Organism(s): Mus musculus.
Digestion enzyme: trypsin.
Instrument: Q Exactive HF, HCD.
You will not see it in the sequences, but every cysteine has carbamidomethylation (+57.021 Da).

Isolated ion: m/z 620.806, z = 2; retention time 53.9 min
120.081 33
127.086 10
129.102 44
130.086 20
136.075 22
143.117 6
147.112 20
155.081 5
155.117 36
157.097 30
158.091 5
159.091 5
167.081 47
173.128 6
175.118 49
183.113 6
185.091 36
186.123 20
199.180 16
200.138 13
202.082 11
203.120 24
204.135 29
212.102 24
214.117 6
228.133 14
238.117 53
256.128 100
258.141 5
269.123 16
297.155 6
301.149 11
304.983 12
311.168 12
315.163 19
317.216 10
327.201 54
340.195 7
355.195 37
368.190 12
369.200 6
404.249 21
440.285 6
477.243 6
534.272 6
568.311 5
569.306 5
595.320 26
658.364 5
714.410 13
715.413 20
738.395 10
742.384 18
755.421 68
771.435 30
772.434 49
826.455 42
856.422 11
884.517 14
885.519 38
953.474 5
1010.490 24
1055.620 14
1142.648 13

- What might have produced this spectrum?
  VMGPNFGYVTR, 0.99

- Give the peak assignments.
  120.081 [Imm-F], 136.075 [Imm-Y], 158.091 [y1-NH3], 175.118 [y1], 203.120 [a2], 477.243 [y8++], 595.320 [y5], 742.384 [y6], 856.422 [y7], 953.474 [y8], 1010.490 [y9]
Probably co-isolated: LSNVAPPCILR (2+, m/z 620.34): 315.163 [b3], 658.364 [y5], 755.421 [y6], 826.455 [y7]